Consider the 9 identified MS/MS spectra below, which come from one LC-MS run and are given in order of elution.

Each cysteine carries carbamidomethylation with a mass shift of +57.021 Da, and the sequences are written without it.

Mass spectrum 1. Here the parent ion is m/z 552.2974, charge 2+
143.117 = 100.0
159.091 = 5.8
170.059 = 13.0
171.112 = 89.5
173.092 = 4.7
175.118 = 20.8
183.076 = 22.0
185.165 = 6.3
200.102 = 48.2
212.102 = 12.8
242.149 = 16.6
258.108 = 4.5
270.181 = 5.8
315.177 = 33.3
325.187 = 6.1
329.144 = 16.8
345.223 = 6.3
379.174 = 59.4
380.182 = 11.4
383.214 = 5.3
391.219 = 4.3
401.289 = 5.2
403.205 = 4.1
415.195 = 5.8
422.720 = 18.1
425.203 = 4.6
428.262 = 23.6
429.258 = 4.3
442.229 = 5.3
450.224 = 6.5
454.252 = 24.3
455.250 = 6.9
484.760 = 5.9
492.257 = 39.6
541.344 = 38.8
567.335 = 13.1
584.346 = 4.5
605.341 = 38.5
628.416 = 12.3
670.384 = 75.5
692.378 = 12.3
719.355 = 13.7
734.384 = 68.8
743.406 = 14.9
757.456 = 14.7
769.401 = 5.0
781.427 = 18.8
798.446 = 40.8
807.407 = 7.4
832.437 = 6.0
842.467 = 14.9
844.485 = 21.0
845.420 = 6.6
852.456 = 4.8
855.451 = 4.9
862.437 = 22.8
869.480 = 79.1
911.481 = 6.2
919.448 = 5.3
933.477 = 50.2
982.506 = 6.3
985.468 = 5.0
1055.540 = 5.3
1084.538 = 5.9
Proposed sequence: AVAQELIGM[+15.9949]R (0.99)
Annotation:
143.117 = 100.0 (a2)
159.091 = 5.8 (unknown)
170.059 = 13.0 (unknown)
171.112 = 89.5 (b2)
173.092 = 4.7 (unknown)
175.118 = 20.8 (y1)
183.076 = 22.0 (unknown)
185.165 = 6.3 (unknown)
200.102 = 48.2 (AQ internal)
212.102 = 12.8 (unknown)
242.149 = 16.6 (b3)
258.108 = 4.5 (QE internal)
270.181 = 5.8 (unknown)
315.177 = 33.3 (y3-64)
325.187 = 6.1 (unknown)
329.144 = 16.8 (AQE internal)
345.223 = 6.3 (unknown)
379.174 = 59.4 (y3)
380.182 = 11.4 (unknown)
383.214 = 5.3 (unknown)
391.219 = 4.3 (unknown)
401.289 = 5.2 (unknown)
403.205 = 4.1 (unknown)
415.195 = 5.8 (unknown)
422.720 = 18.1 (y7-18^2)
425.203 = 4.6 (unknown)
428.262 = 23.6 (y4-64)
429.258 = 4.3 (unknown)
442.229 = 5.3 (AQEL internal)
450.224 = 6.5 (unknown)
454.252 = 24.3 (unknown)
455.250 = 6.9 (unknown)
484.760 = 5.9 (unknown)
492.257 = 39.6 (y4)
541.344 = 38.8 (y5-64)
567.335 = 13.1 (unknown)
584.346 = 4.5 (unknown)
605.341 = 38.5 (y5)
628.416 = 12.3 (unknown)
670.384 = 75.5 (y6-64)
692.378 = 12.3 (unknown)
719.355 = 13.7 (unknown)
734.384 = 68.8 (y6)
743.406 = 14.9 (unknown)
757.456 = 14.7 (unknown)
769.401 = 5.0 (unknown)
781.427 = 18.8 (unknown)
798.446 = 40.8 (y7-64)
807.407 = 7.4 (unknown)
832.437 = 6.0 (unknown)
842.467 = 14.9 (unknown)
844.485 = 21.0 (unknown)
845.420 = 6.6 (y7-17)
852.456 = 4.8 (unknown)
855.451 = 4.9 (unknown)
862.437 = 22.8 (y7)
869.480 = 79.1 (y8-64)
911.481 = 6.2 (unknown)
919.448 = 5.3 (unknown)
933.477 = 50.2 (y8)
982.506 = 6.3 (unknown)
985.468 = 5.0 (unknown)
1055.540 = 5.3 (unknown)
1084.538 = 5.9 (unknown)

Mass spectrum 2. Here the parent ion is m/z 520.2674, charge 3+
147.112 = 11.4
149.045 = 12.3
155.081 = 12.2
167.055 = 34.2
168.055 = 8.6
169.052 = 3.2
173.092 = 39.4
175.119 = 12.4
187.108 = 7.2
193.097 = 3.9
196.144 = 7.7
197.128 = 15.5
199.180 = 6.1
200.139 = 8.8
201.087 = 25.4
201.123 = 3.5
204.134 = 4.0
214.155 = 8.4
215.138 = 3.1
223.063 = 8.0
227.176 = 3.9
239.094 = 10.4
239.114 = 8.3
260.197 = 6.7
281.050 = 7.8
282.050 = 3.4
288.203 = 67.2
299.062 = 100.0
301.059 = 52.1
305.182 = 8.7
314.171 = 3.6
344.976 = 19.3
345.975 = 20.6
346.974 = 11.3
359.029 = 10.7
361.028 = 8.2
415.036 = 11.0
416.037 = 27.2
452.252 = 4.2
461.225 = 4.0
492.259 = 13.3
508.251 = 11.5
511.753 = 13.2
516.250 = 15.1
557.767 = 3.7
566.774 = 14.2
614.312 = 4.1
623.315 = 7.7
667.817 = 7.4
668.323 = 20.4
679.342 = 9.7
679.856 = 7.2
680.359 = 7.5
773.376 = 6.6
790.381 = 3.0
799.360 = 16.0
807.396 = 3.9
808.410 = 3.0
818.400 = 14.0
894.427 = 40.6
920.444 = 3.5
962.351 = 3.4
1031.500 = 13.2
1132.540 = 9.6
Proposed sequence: AEILTHSQFEDLR (0.99)
Annotation:
147.112 = 11.4 (unknown)
149.045 = 12.3 (unknown)
155.081 = 12.2 (unknown)
167.055 = 34.2 (unknown)
168.055 = 8.6 (unknown)
169.052 = 3.2 (unknown)
173.092 = 39.4 (a2)
175.119 = 12.4 (y1)
187.108 = 7.2 (unknown)
193.097 = 3.9 (unknown)
196.144 = 7.7 (unknown)
197.128 = 15.5 (unknown)
199.180 = 6.1 (unknown)
200.139 = 8.8 (unknown)
201.087 = 25.4 (b2)
201.123 = 3.5 (unknown)
204.134 = 4.0 (unknown)
214.155 = 8.4 (unknown)
215.138 = 3.1 (unknown)
223.063 = 8.0 (unknown)
227.176 = 3.9 (unknown)
239.094 = 10.4 (unknown)
239.114 = 8.3 (unknown)
260.197 = 6.7 (unknown)
281.050 = 7.8 (unknown)
282.050 = 3.4 (unknown)
288.203 = 67.2 (y2)
299.062 = 100.0 (unknown)
301.059 = 52.1 (unknown)
305.182 = 8.7 (unknown)
314.171 = 3.6 (b3)
344.976 = 19.3 (unknown)
345.975 = 20.6 (unknown)
346.974 = 11.3 (unknown)
359.029 = 10.7 (unknown)
361.028 = 8.2 (unknown)
415.036 = 11.0 (unknown)
416.037 = 27.2 (unknown)
452.252 = 4.2 (unknown)
461.225 = 4.0 (unknown)
492.259 = 13.3 (unknown)
508.251 = 11.5 (unknown)
511.753 = 13.2 (unknown)
516.250 = 15.1 (y8^2)
557.767 = 3.7 (y9-18^2)
566.774 = 14.2 (y9^2)
614.312 = 4.1 (y10-18^2)
623.315 = 7.7 (y10^2)
667.817 = 7.4 (unknown)
668.323 = 20.4 (unknown)
679.342 = 9.7 (y5)
679.856 = 7.2 (y11^2)
680.359 = 7.5 (y11^2 iso1)
773.376 = 6.6 (unknown)
790.381 = 3.0 (y6-17)
799.360 = 16.0 (unknown)
807.396 = 3.9 (y6)
808.410 = 3.0 (unknown)
818.400 = 14.0 (unknown)
894.427 = 40.6 (y7)
920.444 = 3.5 (unknown)
962.351 = 3.4 (unknown)
1031.500 = 13.2 (y8)
1132.540 = 9.6 (y9)

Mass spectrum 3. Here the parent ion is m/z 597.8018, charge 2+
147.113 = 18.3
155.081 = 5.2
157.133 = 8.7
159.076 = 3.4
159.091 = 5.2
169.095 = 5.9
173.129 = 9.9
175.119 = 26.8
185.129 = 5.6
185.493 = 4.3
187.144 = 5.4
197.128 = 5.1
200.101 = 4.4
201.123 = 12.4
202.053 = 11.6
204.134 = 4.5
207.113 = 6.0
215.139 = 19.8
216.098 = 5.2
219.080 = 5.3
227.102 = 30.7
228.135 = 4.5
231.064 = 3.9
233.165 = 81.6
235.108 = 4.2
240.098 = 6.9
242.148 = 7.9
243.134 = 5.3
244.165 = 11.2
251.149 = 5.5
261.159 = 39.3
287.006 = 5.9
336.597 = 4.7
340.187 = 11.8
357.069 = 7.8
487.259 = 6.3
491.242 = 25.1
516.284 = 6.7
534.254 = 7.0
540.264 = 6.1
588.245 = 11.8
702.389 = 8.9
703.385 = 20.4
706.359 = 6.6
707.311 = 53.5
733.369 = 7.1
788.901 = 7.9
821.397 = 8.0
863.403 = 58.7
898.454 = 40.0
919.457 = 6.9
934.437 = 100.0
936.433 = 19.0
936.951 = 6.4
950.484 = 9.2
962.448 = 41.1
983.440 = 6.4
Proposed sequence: FLAGVTDNMAR (0.98)
Annotation:
147.113 = 18.3 (unknown)
155.081 = 5.2 (unknown)
157.133 = 8.7 (LA-28 internal)
159.076 = 3.4 (unknown)
159.091 = 5.2 (unknown)
169.095 = 5.9 (unknown)
173.129 = 9.9 (VT-28 internal)
175.119 = 26.8 (y1)
185.129 = 5.6 (LA internal)
185.493 = 4.3 (unknown)
187.144 = 5.4 (unknown)
197.128 = 5.1 (unknown)
200.101 = 4.4 (unknown)
201.123 = 12.4 (VT internal)
202.053 = 11.6 (unknown)
204.134 = 4.5 (unknown)
207.113 = 6.0 (unknown)
215.139 = 19.8 (unknown)
216.098 = 5.2 (unknown)
219.080 = 5.3 (unknown)
227.102 = 30.7 (unknown)
228.135 = 4.5 (AGV internal)
231.064 = 3.9 (unknown)
233.165 = 81.6 (a2)
235.108 = 4.2 (unknown)
240.098 = 6.9 (unknown)
242.148 = 7.9 (LAG internal)
243.134 = 5.3 (unknown)
244.165 = 11.2 (unknown)
251.149 = 5.5 (unknown)
261.159 = 39.3 (b2)
287.006 = 5.9 (unknown)
336.597 = 4.7 (unknown)
340.187 = 11.8 (unknown)
357.069 = 7.8 (unknown)
487.259 = 6.3 (unknown)
491.242 = 25.1 (y4)
516.284 = 6.7 (unknown)
534.254 = 7.0 (unknown)
540.264 = 6.1 (unknown)
588.245 = 11.8 (unknown)
702.389 = 8.9 (unknown)
703.385 = 20.4 (unknown)
706.359 = 6.6 (unknown)
707.311 = 53.5 (y6)
733.369 = 7.1 (unknown)
788.901 = 7.9 (unknown)
821.397 = 8.0 (unknown)
863.403 = 58.7 (y8)
898.454 = 40.0 (unknown)
919.457 = 6.9 (unknown)
934.437 = 100.0 (y9)
936.433 = 19.0 (unknown)
936.951 = 6.4 (unknown)
950.484 = 9.2 (unknown)
962.448 = 41.1 (unknown)
983.440 = 6.4 (unknown)

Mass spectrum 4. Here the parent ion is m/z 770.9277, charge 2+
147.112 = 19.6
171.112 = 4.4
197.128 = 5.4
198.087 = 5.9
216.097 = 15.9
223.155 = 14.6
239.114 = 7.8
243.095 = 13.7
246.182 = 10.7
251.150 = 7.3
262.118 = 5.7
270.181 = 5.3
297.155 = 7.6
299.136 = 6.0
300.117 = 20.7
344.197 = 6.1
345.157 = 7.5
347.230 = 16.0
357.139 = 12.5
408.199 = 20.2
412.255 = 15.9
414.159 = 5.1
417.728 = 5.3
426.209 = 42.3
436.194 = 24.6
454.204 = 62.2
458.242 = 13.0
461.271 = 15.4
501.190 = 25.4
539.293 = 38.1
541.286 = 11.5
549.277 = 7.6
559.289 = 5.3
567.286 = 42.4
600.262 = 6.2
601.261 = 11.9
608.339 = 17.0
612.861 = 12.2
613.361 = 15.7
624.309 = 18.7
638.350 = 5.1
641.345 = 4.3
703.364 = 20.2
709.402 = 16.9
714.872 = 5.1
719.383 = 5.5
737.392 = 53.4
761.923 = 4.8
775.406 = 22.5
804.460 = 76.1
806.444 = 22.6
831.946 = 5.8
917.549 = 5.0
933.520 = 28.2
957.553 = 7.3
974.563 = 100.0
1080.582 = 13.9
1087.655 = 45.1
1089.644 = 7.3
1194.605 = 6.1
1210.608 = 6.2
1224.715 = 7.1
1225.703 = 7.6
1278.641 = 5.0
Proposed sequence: GGTTHIGLPVFNTVK (0.99)
Annotation:
147.112 = 19.6 (y1)
171.112 = 4.4 (IG internal)
197.128 = 5.4 (PV internal)
198.087 = 5.9 (b3-18)
216.097 = 15.9 (b3)
223.155 = 14.6 (HI-28 internal)
239.114 = 7.8 (TH internal)
243.095 = 13.7 (unknown)
246.182 = 10.7 (y2)
251.150 = 7.3 (HI internal)
262.118 = 5.7 (FN internal)
270.181 = 5.3 (unknown)
297.155 = 7.6 (unknown)
299.136 = 6.0 (b4-18)
300.117 = 20.7 (unknown)
344.197 = 6.1 (PVF internal)
345.157 = 7.5 (unknown)
347.230 = 16.0 (y3)
357.139 = 12.5 (unknown)
408.199 = 20.2 (unknown)
412.255 = 15.9 (unknown)
414.159 = 5.1 (unknown)
417.728 = 5.3 (b9^2)
426.209 = 42.3 (a5)
436.194 = 24.6 (b5-18)
454.204 = 62.2 (b5)
458.242 = 13.0 (PVFN internal)
461.271 = 15.4 (y4)
501.190 = 25.4 (unknown)
539.293 = 38.1 (a6)
541.286 = 11.5 (unknown)
549.277 = 7.6 (b6-18)
559.289 = 5.3 (PVFNT internal)
567.286 = 42.4 (b6)
600.262 = 6.2 (unknown)
601.261 = 11.9 (unknown)
608.339 = 17.0 (y5)
612.861 = 12.2 (y11^2)
613.361 = 15.7 (y11^2 iso1)
624.309 = 18.7 (b7)
638.350 = 5.1 (unknown)
641.345 = 4.3 (unknown)
703.364 = 20.2 (unknown)
709.402 = 16.9 (a8)
714.872 = 5.1 (unknown)
719.383 = 5.5 (b8-18)
737.392 = 53.4 (b8)
761.923 = 4.8 (p-18^2)
775.406 = 22.5 (unknown)
804.460 = 76.1 (y7)
806.444 = 22.6 (unknown)
831.946 = 5.8 (unknown)
917.549 = 5.0 (y8)
933.520 = 28.2 (b10)
957.553 = 7.3 (y9-17)
974.563 = 100.0 (y9)
1080.582 = 13.9 (b11)
1087.655 = 45.1 (y10)
1089.644 = 7.3 (unknown)
1194.605 = 6.1 (b12)
1210.608 = 6.2 (unknown)
1224.715 = 7.1 (y11)
1225.703 = 7.6 (unknown)
1278.641 = 5.0 (b13-17)

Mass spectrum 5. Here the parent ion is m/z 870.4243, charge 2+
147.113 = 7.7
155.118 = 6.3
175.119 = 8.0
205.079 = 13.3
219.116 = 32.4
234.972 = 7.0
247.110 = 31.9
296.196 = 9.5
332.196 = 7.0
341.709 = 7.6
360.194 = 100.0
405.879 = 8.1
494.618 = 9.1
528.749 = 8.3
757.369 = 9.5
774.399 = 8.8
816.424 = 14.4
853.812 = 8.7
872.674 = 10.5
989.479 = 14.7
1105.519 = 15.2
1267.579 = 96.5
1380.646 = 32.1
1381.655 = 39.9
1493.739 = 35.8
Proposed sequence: M[+15.9949]VLIYDTNSPAVNMR (0.90)
Annotation:
147.113 = 7.7 (unknown)
155.118 = 6.3 (unknown)
175.119 = 8.0 (y1)
205.079 = 13.3 (unknown)
219.116 = 32.4 (a2)
234.972 = 7.0 (unknown)
247.110 = 31.9 (b2)
296.196 = 9.5 (b3-64)
332.196 = 7.0 (a3)
341.709 = 7.6 (unknown)
360.194 = 100.0 (b3)
405.879 = 8.1 (unknown)
494.618 = 9.1 (unknown)
528.749 = 8.3 (unknown)
757.369 = 9.5 (y7-17)
774.399 = 8.8 (y7)
816.424 = 14.4 (unknown)
853.812 = 8.7 (unknown)
872.674 = 10.5 (unknown)
989.479 = 14.7 (y9)
1105.519 = 15.2 (unknown)
1267.579 = 96.5 (y11)
1380.646 = 32.1 (y12)
1381.655 = 39.9 (y12 iso1)
1493.739 = 35.8 (y13)

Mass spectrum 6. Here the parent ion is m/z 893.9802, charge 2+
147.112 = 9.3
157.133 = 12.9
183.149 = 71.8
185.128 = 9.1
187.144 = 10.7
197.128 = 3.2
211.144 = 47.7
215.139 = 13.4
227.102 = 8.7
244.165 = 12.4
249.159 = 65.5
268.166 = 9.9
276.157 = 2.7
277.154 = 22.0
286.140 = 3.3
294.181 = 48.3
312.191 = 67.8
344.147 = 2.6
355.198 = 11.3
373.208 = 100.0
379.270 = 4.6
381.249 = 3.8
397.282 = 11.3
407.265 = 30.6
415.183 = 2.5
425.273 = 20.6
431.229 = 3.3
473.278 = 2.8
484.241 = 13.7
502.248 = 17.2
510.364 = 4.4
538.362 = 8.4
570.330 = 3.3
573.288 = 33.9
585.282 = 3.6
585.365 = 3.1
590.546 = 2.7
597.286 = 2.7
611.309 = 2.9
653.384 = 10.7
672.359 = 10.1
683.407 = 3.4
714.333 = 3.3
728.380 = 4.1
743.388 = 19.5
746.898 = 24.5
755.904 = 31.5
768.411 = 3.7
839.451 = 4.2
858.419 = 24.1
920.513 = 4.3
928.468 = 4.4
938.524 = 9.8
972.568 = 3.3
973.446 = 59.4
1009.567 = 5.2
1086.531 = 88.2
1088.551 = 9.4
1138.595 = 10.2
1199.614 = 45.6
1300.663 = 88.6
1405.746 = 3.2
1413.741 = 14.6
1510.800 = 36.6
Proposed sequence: YIPLTILDDAVAEPEK (0.99)
Annotation:
147.112 = 9.3 (y1)
157.133 = 12.9 (unknown)
183.149 = 71.8 (IP-28 internal)
185.128 = 9.1 (unknown)
187.144 = 10.7 (LT-28 internal)
197.128 = 3.2 (LT-18 internal)
211.144 = 47.7 (IP internal)
215.139 = 13.4 (LT internal)
227.102 = 8.7 (EP internal)
244.165 = 12.4 (unknown)
249.159 = 65.5 (a2)
268.166 = 9.9 (unknown)
276.157 = 2.7 (y2)
277.154 = 22.0 (b2)
286.140 = 3.3 (DAV internal)
294.181 = 48.3 (PLT-18 internal)
312.191 = 67.8 (PLT internal)
344.147 = 2.6 (LDD internal)
355.198 = 11.3 (y3-18)
373.208 = 100.0 (y3)
379.270 = 4.6 (unknown)
381.249 = 3.8 (unknown)
397.282 = 11.3 (unknown)
407.265 = 30.6 (unknown)
415.183 = 2.5 (LDDA internal)
425.273 = 20.6 (IPLT internal)
431.229 = 3.3 (unknown)
473.278 = 2.8 (unknown)
484.241 = 13.7 (y4-18)
502.248 = 17.2 (y4)
510.364 = 4.4 (unknown)
538.362 = 8.4 (PLTIL internal)
570.330 = 3.3 (b5-18)
573.288 = 33.9 (y5)
585.282 = 3.6 (unknown)
585.365 = 3.1 (unknown)
590.546 = 2.7 (unknown)
597.286 = 2.7 (unknown)
611.309 = 2.9 (unknown)
653.384 = 10.7 (PLTILD internal)
672.359 = 10.1 (y6)
683.407 = 3.4 (b6-18)
714.333 = 3.3 (unknown)
728.380 = 4.1 (unknown)
743.388 = 19.5 (y7)
746.898 = 24.5 (y14-18^2)
755.904 = 31.5 (y14^2)
768.411 = 3.7 (unknown)
839.451 = 4.2 (unknown)
858.419 = 24.1 (y8)
920.513 = 4.3 (unknown)
928.468 = 4.4 (unknown)
938.524 = 9.8 (unknown)
972.568 = 3.3 (unknown)
973.446 = 59.4 (y9)
1009.567 = 5.2 (unknown)
1086.531 = 88.2 (y10)
1088.551 = 9.4 (unknown)
1138.595 = 10.2 (unknown)
1199.614 = 45.6 (y11)
1300.663 = 88.6 (y12)
1405.746 = 3.2 (unknown)
1413.741 = 14.6 (y13)
1510.800 = 36.6 (y14)

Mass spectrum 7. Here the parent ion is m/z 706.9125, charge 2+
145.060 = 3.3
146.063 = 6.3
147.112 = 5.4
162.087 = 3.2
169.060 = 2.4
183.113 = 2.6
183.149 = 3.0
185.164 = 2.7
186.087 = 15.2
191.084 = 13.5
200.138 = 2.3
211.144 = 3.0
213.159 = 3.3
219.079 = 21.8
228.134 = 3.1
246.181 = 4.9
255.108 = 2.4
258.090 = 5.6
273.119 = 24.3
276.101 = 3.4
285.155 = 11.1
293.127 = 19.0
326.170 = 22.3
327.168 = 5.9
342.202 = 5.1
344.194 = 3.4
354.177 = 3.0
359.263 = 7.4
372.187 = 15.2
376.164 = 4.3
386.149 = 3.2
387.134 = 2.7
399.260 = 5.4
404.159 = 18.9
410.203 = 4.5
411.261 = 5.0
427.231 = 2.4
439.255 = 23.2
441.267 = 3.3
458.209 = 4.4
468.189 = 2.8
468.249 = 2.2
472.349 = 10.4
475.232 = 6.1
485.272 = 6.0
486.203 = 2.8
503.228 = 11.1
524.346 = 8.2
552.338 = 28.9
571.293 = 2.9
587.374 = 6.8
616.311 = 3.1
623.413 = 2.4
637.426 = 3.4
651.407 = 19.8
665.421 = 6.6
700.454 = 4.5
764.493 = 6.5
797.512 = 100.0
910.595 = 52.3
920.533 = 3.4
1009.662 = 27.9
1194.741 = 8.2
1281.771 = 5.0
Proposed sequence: MSGQVLPLDLLVK (0.99)
Annotation:
145.060 = 3.3 (SG internal)
146.063 = 6.3 (unknown)
147.112 = 5.4 (y1)
162.087 = 3.2 (unknown)
169.060 = 2.4 (unknown)
183.113 = 2.6 (unknown)
183.149 = 3.0 (LP-28 internal)
185.164 = 2.7 (VL-28 internal)
186.087 = 15.2 (GQ internal)
191.084 = 13.5 (a2)
200.138 = 2.3 (QV-28 internal)
211.144 = 3.0 (LP internal)
213.159 = 3.3 (VL internal)
219.079 = 21.8 (b2)
228.134 = 3.1 (QV internal)
246.181 = 4.9 (y2)
255.108 = 2.4 (SGQ-18 internal)
258.090 = 5.6 (b3-18)
273.119 = 24.3 (SGQ internal)
276.101 = 3.4 (b3)
285.155 = 11.1 (GQV internal)
293.127 = 19.0 (unknown)
326.170 = 22.3 (PLD internal)
327.168 = 5.9 (unknown)
342.202 = 5.1 (LDL internal)
344.194 = 3.4 (unknown)
354.177 = 3.0 (unknown)
359.263 = 7.4 (y3)
372.187 = 15.2 (SGQV internal)
376.164 = 4.3 (a4)
386.149 = 3.2 (b4-18)
387.134 = 2.7 (b4-17)
399.260 = 5.4 (y7^2)
404.159 = 18.9 (b4)
410.203 = 4.5 (unknown)
411.261 = 5.0 (unknown)
427.231 = 2.4 (unknown)
439.255 = 23.2 (LPLD internal)
441.267 = 3.3 (DLLV internal)
458.209 = 4.4 (unknown)
468.189 = 2.8 (unknown)
468.249 = 2.2 (unknown)
472.349 = 10.4 (y4)
475.232 = 6.1 (a5)
485.272 = 6.0 (unknown)
486.203 = 2.8 (b5-17)
503.228 = 11.1 (b5)
524.346 = 8.2 (unknown)
552.338 = 28.9 (PLDLL internal)
571.293 = 2.9 (unknown)
587.374 = 6.8 (y5)
616.311 = 3.1 (b6)
623.413 = 2.4 (unknown)
637.426 = 3.4 (unknown)
651.407 = 19.8 (PLDLLV internal)
665.421 = 6.6 (unknown)
700.454 = 4.5 (y6)
764.493 = 6.5 (unknown)
797.512 = 100.0 (y7)
910.595 = 52.3 (y8)
920.533 = 3.4 (unknown)
1009.662 = 27.9 (y9)
1194.741 = 8.2 (y11)
1281.771 = 5.0 (y12)

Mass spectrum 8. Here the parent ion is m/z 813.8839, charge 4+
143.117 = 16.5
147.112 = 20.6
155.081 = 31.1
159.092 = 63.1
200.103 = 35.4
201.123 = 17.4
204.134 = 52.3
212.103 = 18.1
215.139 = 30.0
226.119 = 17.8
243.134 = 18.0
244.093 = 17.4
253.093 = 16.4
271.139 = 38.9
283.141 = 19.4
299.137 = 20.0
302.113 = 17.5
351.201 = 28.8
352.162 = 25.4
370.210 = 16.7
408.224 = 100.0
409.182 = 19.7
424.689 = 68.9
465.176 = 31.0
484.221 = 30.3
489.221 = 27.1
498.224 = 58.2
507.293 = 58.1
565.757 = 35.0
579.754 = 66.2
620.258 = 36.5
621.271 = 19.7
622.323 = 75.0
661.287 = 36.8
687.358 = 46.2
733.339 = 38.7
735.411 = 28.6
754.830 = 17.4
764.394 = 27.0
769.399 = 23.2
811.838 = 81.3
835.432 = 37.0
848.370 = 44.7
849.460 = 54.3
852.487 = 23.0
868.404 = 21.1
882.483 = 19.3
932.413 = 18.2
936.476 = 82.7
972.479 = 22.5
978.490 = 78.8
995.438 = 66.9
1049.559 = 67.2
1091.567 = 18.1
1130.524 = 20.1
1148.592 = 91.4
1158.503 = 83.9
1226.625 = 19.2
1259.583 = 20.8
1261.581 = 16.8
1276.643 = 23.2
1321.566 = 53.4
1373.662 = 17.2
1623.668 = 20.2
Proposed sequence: HDVHMIDFYYWDISGPGAGLENIDVGFGK (0.99)
Annotation:
143.117 = 16.5 (unknown)
147.112 = 20.6 (y1)
155.081 = 31.1 (GP internal)
159.092 = 63.1 (immonium W)
200.103 = 35.4 (unknown)
201.123 = 17.4 (IS internal)
204.134 = 52.3 (y2)
212.103 = 18.1 (GPG internal)
215.139 = 30.0 (LE-28 internal)
226.119 = 17.8 (PGA internal)
243.134 = 18.0 (LE internal)
244.093 = 17.4 (EN internal)
253.093 = 16.4 (b2)
271.139 = 38.9 (unknown)
283.141 = 19.4 (GPGA internal)
299.137 = 20.0 (SGPG internal)
302.113 = 17.5 (WD internal)
351.201 = 28.8 (y3)
352.162 = 25.4 (b3)
370.210 = 16.7 (unknown)
408.224 = 100.0 (y4)
409.182 = 19.7 (unknown)
424.689 = 68.9 (b7^2)
465.176 = 31.0 (YWD internal)
484.221 = 30.3 (unknown)
489.221 = 27.1 (b4)
498.224 = 58.2 (b8^2)
507.293 = 58.1 (y5)
565.757 = 35.0 (unknown)
579.754 = 66.2 (b9^2)
620.258 = 36.5 (b5)
621.271 = 19.7 (unknown)
622.323 = 75.0 (y6)
661.287 = 36.8 (b10^2)
687.358 = 46.2 (y14^2)
733.339 = 38.7 (b6)
735.411 = 28.6 (y7)
754.830 = 17.4 (unknown)
764.394 = 27.0 (unknown)
769.399 = 23.2 (unknown)
811.838 = 81.3 (b12^2)
835.432 = 37.0 (unknown)
848.370 = 44.7 (b7)
849.460 = 54.3 (unknown)
852.487 = 23.0 (unknown)
868.404 = 21.1 (unknown)
882.483 = 19.3 (unknown)
932.413 = 18.2 (unknown)
936.476 = 82.7 (unknown)
972.479 = 22.5 (unknown)
978.490 = 78.8 (y9)
995.438 = 66.9 (b8)
1049.559 = 67.2 (unknown)
1091.567 = 18.1 (y10)
1130.524 = 20.1 (unknown)
1148.592 = 91.4 (y11)
1158.503 = 83.9 (b9)
1226.625 = 19.2 (unknown)
1259.583 = 20.8 (unknown)
1261.581 = 16.8 (unknown)
1276.643 = 23.2 (y13)
1321.566 = 53.4 (b10)
1373.662 = 17.2 (unknown)
1623.668 = 20.2 (unknown)

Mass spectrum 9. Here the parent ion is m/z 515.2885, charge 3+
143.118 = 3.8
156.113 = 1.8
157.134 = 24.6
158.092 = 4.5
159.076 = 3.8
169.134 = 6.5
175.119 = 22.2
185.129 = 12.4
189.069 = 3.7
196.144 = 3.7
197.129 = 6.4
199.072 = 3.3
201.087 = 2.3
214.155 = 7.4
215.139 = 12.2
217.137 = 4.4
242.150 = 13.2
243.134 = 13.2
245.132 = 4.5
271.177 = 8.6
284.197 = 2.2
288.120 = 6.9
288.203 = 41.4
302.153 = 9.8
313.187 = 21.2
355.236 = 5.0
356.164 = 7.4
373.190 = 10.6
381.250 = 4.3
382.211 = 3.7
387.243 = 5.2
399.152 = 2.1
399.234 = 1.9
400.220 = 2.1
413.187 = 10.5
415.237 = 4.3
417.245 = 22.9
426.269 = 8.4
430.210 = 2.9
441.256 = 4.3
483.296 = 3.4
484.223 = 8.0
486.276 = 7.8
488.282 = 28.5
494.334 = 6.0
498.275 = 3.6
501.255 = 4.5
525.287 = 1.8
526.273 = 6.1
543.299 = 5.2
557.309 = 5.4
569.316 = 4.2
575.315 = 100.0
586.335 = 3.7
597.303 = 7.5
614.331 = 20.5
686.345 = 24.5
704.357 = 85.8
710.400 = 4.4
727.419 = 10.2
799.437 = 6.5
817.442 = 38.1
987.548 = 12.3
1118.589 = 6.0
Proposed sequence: ALQLMGILESAELR (0.99)
Annotation:
143.118 = 3.8 (unknown)
156.113 = 1.8 (unknown)
157.134 = 24.6 (a2)
158.092 = 4.5 (y1-17)
159.076 = 3.8 (SA internal)
169.134 = 6.5 (unknown)
175.119 = 22.2 (y1)
185.129 = 12.4 (b2)
189.069 = 3.7 (MG internal)
196.144 = 3.7 (unknown)
197.129 = 6.4 (unknown)
199.072 = 3.3 (unknown)
201.087 = 2.3 (AE internal)
214.155 = 7.4 (LQ-28 internal)
215.139 = 12.2 (LE-28 internal)
217.137 = 4.4 (LM-28 internal)
242.150 = 13.2 (LQ internal)
243.134 = 13.2 (LE internal)
245.132 = 4.5 (LM internal)
271.177 = 8.6 (y2-17)
284.197 = 2.2 (GIL internal)
288.120 = 6.9 (ESA internal)
288.203 = 41.4 (y2)
302.153 = 9.8 (LMG internal)
313.187 = 21.2 (b3)
355.236 = 5.0 (LQL internal)
356.164 = 7.4 (unknown)
373.190 = 10.6 (QLM internal)
381.250 = 4.3 (unknown)
382.211 = 3.7 (unknown)
387.243 = 5.2 (unknown)
399.152 = 2.1 (unknown)
399.234 = 1.9 (y3-18)
400.220 = 2.1 (y3-17)
413.187 = 10.5 (unknown)
415.237 = 4.3 (LMGI internal)
417.245 = 22.9 (y3)
426.269 = 8.4 (b4)
430.210 = 2.9 (QLMG internal)
441.256 = 4.3 (unknown)
483.296 = 3.4 (unknown)
484.223 = 8.0 (unknown)
486.276 = 7.8 (LQLM internal)
488.282 = 28.5 (y4)
494.334 = 6.0 (unknown)
498.275 = 3.6 (unknown)
501.255 = 4.5 (unknown)
525.287 = 1.8 (unknown)
526.273 = 6.1 (unknown)
543.299 = 5.2 (unknown)
557.309 = 5.4 (b5)
569.316 = 4.2 (unknown)
575.315 = 100.0 (y5)
586.335 = 3.7 (a6)
597.303 = 7.5 (b6-17)
614.331 = 20.5 (b6)
686.345 = 24.5 (y6-18)
704.357 = 85.8 (y6)
710.400 = 4.4 (unknown)
727.419 = 10.2 (b7)
799.437 = 6.5 (y7-18)
817.442 = 38.1 (y7)
987.548 = 12.3 (y9)
1118.589 = 6.0 (y10)

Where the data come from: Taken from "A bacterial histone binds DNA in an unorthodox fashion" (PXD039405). The sample: organism: Bdellovibrio bacteriovorus; material: cells; extract: whole cell extract; method: Q Exactive, HCD, 120 min gradient. The proteins had been digested by trypsin. Precursor fragmentation: HCD.